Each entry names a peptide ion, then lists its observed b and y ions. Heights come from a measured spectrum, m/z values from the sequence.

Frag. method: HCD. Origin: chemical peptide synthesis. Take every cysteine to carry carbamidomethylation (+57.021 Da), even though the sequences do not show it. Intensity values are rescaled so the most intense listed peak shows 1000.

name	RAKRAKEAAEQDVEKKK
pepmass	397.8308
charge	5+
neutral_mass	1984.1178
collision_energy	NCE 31
m/z       rel_int   label
147.113   600       y1
202.155   60        y3++
237.829   130       b6+++
256.674   70        b4++
266.676   60        y4++
275.208   460       y2
280.844   330       b7+++
292.193   80        b5++
304.523   450       b8+++
316.211   420       y5++
328.202   390       b9+++
356.240   510       b3
371.216   420       b10+++
373.724   130       y6++
403.303   510       y3
413.902   250       b11+++
420.762   620       b7++
437.753   110       y7++
452.244   850       b12+++
456.280   760       b8++
491.799   760       b9++
502.275   230       y8++
532.345   570       y4
537.793   360       y9++
556.320   1000      b10++
573.312   80        y10++
583.379   180       b5
620.349   140       b11++
631.414   120       y5
677.863   420       b12++
746.441   190       y6
$$$$

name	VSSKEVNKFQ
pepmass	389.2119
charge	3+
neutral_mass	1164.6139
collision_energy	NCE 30
m/z       rel_int   label
147.076   1000      y1
187.108   120       b2
294.145   467       y2
315.676   27        b6++
422.240   240       y3
446.748   560       y7++
490.264   307       y8++
531.277   200       b5
533.780   813       y9++
536.283   333       y4
635.351   373       y5
764.394   493       y6
892.489   120       y7
$$$$

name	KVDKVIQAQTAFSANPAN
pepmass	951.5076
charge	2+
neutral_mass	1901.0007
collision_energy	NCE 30
m/z       rel_int   label
204.098   80        y2
301.151   1000      y3
343.198   40        b3
415.194   130       y4
471.293   40        b4
570.361   60        b5
573.263   30        y6
683.445   130       b6
708.896   60        b13++
720.331   50        y7
744.414   40        b14++
801.436   170       b15++
811.504   80        b7
849.962   50        b16++
882.541   70        b8
885.481   60        b17++
1111.647  40        b10
1182.684  90        b11
1329.753  140       b12
1487.822  70        b14
1601.865  280       b15
$$$$

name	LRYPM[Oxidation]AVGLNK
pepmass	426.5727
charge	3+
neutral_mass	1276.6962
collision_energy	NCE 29
m/z       rel_int   label
147.113   130       y1
216.134   10        y4++
217.132   40        b3++
261.156   310       y2
265.658   240       b4++
270.192   120       b2
339.176   460       b5++
374.240   70        y3
374.694   120       b6++
423.231   70        y8++
424.228   20        b7++
431.261   1000      y4
433.256   740       b3
504.763   10        y9++
530.330   370       y5
582.813   80        y10++
601.367   450       y6
677.344   250       b5
748.381   460       b6
904.471   30        b8
$$$$

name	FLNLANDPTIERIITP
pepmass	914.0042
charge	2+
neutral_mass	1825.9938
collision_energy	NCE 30
m/z       rel_int   label
116.071   210       y1
217.118   460       y2
261.160   300       b2
375.203   860       b3
488.287   170       b4
559.324   140       b5
599.388   80        y5
673.367   40        b6
692.865   80        b12++
726.906   30        y13++
728.430   140       y6
749.407   80        b13++
788.394   110       b7
841.514   30        y7
856.473   30        b15++
942.562   60        y8
1039.615  1000      y9
1154.642  210       y10
1268.684  400       y11
1339.722  400       y12
1384.722  30        b12
1452.806  90        y13
1497.806  50        b13
1566.849  70        y14
1610.890  130       b14
$$$$

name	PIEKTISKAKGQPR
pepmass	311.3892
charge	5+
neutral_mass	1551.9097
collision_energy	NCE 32
m/z       rel_int   label
136.589   100       y2++
175.119   1000      y1
211.144   190       b2
272.172   930       y2
285.168   70        b5++
293.177   100       y5++
328.696   120       y6++
340.187   110       b3
392.743   80        y7++
436.259   290       y8++
457.252   620       y4
468.282   70        b4
484.792   30        b9++
492.801   40        y9++
543.325   80        y10++
569.329   50        b5
585.347   240       y5
656.384   320       y6
871.511   40        y8
$$$$

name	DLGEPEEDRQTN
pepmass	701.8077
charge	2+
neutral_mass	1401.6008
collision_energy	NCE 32
m/z       rel_int   label
133.061   50        y1
229.118   390       b2
234.108   30        y2
286.140   410       b3
415.182   90        b4
494.720   520       y8++
518.268   80        y4
633.295   80        y5
762.338   130       y6
891.380   100       y7
988.433   1000      y8
1117.476  20        y9
1174.497  130       y10
$$$$

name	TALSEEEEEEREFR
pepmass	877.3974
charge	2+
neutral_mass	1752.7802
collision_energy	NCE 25
m/z       rel_int   label
173.092   190       b2
175.119   310       y1
286.176   60        b3
322.187   1000      y2
373.208   40        b4
451.230   60        y3
497.733   120       y7++
562.254   330       y8++
607.331   330       y4
626.776   420       y9++
631.293   40        b6
734.813   150       y11++
736.374   270       y5
760.336   30        b7
791.355   220       y12++
826.874   50        y13++
865.416   180       y6
994.459   60        y7
1018.421  140       b9
1303.565  110       b11
1432.607  750       b12
1579.676  180       b13
$$$$

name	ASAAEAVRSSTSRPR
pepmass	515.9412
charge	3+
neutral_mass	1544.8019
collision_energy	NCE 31
m/z       rel_int   label
159.076   313       b2
175.119   61        y1
230.114   131       b3
258.156   30        y4++
272.172   40        y2
301.151   50        b4
378.704   10        b8++
395.712   20        y7++
473.762   30        y8++
523.297   81        y9++
558.815   263       y10++
623.337   525       y11++
637.826   71        b13++
658.855   767       y12++
686.352   232       b14++
694.374   1000      y13++
737.890   555       y14++
790.417   20        y7
$$$$

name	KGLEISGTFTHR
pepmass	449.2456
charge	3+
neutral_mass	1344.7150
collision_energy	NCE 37
m/z       rel_int   label
175.119   1000      y1
207.116   40        y3++
280.651   30        y4++
299.208   60        b3
312.178   140       y2
413.226   460       y3
428.250   220       b4
541.334   90        b5
560.294   320       y4
661.342   60        y5
718.363   180       y6
786.436   40        b8
805.395   250       y7
918.479   60        y8
$$$$

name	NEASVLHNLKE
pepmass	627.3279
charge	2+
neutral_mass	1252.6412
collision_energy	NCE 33
m/z       rel_int   label
148.060   90        y1
244.093   1000      b2
276.155   290       y2
315.130   400       b3
377.216   20        y6++
389.239   50        y3
402.162   110       b4
426.751   10        y7++
470.267   50        y8++
501.230   20        b5
503.282   180       y4
505.785   150       y9++
570.306   50        y10++
614.314   20        b6
640.341   330       y5
751.373   50        b7
753.425   260       y6
852.494   120       y7
865.416   80        b8
939.526   340       y8
978.500   90        b9
1010.563  390       y9
1139.605  10        y10
$$$$

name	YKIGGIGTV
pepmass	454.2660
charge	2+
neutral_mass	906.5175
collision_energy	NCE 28
m/z       rel_int   label
118.086   1000      y1
219.134   590       y2
276.155   210       y3
292.166   870       b2
389.239   30        y4
395.727   70        b8++
405.250   320       b3
446.261   70        y5
462.271   120       b4
503.282   80        y6
519.293   180       b5
616.366   310       y7
632.377   520       b6
689.398   630       b7
744.461   480       y8
790.446   700       b8
$$$$

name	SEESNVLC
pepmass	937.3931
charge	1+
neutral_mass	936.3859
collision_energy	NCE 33
m/z       rel_int   label
179.048   370       y1
217.082   610       b2
292.133   520       y2
346.124   640       b3
391.201   50        y3
433.157   200       b4
547.199   360       b5
646.268   1000      b6
759.352   80        b7
$$$$